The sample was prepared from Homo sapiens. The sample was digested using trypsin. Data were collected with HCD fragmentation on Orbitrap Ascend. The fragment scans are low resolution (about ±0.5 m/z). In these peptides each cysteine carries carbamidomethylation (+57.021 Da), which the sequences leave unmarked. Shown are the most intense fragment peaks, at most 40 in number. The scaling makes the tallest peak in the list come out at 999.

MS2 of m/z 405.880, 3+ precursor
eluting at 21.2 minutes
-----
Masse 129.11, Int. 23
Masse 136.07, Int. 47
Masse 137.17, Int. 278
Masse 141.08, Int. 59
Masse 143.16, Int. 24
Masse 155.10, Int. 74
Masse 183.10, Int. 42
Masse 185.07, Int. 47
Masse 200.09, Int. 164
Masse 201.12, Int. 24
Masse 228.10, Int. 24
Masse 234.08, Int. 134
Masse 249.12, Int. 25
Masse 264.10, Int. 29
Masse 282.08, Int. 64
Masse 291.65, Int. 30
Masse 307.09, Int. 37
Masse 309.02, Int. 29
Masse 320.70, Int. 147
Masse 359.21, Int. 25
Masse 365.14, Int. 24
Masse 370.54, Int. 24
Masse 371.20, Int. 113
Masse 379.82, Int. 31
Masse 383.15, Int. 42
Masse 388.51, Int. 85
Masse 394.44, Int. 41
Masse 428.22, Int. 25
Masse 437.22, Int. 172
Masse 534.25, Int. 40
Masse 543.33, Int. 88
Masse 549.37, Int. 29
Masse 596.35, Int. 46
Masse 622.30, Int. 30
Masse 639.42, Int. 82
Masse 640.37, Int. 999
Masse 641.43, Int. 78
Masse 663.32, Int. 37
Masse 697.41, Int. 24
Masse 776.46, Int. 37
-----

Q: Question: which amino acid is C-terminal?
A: Arginine, symbol R.

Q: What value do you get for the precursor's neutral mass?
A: Take the m/z, subtract 1.00728, multiply what remains by 3, and you get 1214.618 Da.

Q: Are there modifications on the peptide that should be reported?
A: Yes - a heavy SILAC label on K5 and a heavy SILAC label on R10.

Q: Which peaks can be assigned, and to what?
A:
ion	m/z
y1+ +R[Label:13C(6)15N(4)]	185.07
y2+ +P	282.08
y3+ +T	383.15
y4+ +C	543.33
y5+ +P	640.37
y5++	320.70
y6+ +K[Label:13C(6)15N(2)]	776.46
y6++	388.51
y7++ +P	437.22
b2+ +NI	228.10
y3-H2O+	365.14
a2+	200.09
y5+ isotope	641.43

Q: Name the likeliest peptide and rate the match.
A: NIDPK[Label:13C(6)15N(2)]PCTPR[Label:13C(6)15N(4)]
Confidence: secure

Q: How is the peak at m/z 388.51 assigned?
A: m/z: 388.51 | Ion: y6++ | Description: the last 6 residues (KPCTPR), charge 2+

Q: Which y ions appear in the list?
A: y1, y2, y3, y4, y5, y6 and y7.

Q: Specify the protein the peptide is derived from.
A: DAZ-associated protein 1 (DAZAP1, Q96EP5), residues 79 to 88.